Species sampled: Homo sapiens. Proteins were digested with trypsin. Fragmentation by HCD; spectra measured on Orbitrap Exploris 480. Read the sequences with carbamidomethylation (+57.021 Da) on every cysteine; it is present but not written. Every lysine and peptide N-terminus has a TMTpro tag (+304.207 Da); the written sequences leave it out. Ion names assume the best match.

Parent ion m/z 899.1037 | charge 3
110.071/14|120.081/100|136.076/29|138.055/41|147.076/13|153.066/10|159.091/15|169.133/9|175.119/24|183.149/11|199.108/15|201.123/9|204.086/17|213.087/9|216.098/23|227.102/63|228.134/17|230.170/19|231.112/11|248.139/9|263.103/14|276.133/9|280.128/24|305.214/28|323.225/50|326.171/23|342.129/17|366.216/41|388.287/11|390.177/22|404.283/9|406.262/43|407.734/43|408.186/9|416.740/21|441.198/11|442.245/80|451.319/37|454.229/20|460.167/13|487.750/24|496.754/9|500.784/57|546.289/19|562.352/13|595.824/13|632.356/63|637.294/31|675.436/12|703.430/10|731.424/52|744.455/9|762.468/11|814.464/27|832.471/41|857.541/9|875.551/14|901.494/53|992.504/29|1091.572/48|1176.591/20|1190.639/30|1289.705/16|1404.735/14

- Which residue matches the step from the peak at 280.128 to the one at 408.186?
  Gap of 128.058 observed, consistent with residue mass 128.059 for glutamine (Q).

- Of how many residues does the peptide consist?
  21 residues long.

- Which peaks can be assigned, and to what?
    120.081 F immonium
  632.356 b3
  731.424 b4
  1091.572 b7
  406.262 b1
  832.471 b5
  1190.639 b8
  992.504 b6
  305.214 whole tag
  814.464 b5-18
  280.128 y2
  326.171 PEV internal
  390.177 y3-18
  454.229 PEVQ internal
  342.129 EDP internal
  1289.705 b9
  1404.735 b10
  263.103 y2-17
  460.167 SQED internal
  441.198 DPEV internal
  703.430 a4
  408.186 y3

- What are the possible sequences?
  TPEVTCVVVDVSQEDPEVQFN
Assignment confidence: 0.99
Competing matches: none

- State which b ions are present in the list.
  b1, b3, b4, b5, b6, b7, b8, b9 and b10.

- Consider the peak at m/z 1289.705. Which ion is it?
  The m/z 1289.705 peak is b9, meaning the first 9 residues (TPEVTCVVV), charge 1+.